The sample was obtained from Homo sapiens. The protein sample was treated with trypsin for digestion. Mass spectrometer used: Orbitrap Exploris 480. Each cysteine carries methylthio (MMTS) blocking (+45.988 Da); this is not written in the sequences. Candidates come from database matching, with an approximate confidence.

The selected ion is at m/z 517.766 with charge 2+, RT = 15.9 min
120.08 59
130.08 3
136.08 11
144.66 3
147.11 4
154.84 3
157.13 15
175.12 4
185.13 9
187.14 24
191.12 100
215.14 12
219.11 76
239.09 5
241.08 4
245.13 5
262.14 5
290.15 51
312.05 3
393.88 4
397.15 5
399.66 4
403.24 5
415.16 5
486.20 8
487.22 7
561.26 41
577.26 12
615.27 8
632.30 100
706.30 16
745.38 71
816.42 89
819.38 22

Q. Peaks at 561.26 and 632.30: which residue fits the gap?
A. The two peaks differ by 71.04; this matches alanine (A), residue mass 71.04.

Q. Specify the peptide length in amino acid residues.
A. Its length is 10 residues.

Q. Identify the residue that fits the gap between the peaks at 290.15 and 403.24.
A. Spacing 113.09 -> leucine or isoleucine (L/I), residue mass 113.08.

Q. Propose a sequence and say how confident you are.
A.
- AFALAGNQDK [high, 99%]

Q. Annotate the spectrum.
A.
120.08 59 immonium F
130.08 3 ?
136.08 11 ?
144.66 3 ?
147.11 4 y1
154.84 3 ?
157.13 15 AL-CO internal
175.12 4 ?
185.13 9 AL internal
187.14 24 ?
191.12 100 a2
215.14 12 ?
219.11 76 b2
239.09 5 ?
241.08 4 ?
245.13 5 ?
262.14 5 y2
290.15 51 b3
312.05 3 ?
393.88 4 ?
397.15 5 ?
399.66 4 ?
403.24 5 b4
415.16 5 GNQD internal
486.20 8 ?
487.22 7 y4-NH3
561.26 41 y5
577.26 12 ?
615.27 8 y6-NH3
632.30 100 y6
706.30 16 ?
745.38 71 y7
816.42 89 y8
819.38 22 ?

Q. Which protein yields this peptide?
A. Alpha-2-macroglobulin (A2M, P01023), residues 1153 to 1162.

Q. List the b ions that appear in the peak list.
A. b2, b3 and b4.